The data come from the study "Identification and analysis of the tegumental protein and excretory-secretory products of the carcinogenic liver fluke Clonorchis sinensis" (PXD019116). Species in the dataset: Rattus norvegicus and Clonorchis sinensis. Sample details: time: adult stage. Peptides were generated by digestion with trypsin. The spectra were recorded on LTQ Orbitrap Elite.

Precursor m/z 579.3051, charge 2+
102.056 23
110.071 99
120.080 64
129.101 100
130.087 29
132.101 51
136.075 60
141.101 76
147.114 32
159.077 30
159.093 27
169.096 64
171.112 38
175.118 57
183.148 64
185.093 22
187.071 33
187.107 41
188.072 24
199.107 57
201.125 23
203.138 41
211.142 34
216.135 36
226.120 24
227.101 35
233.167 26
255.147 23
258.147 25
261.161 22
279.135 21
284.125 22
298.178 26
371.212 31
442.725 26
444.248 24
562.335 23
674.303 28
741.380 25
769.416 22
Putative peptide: APLSKDEVDAL, probability 0.60
Observed mass: 1156.596 Da
Matched peaks: 132.10 = y1 | 203.14 = y2 | 169.10 = b2 | 741.38 = b7 | 141.10 = a2 | 102.06 = immonium E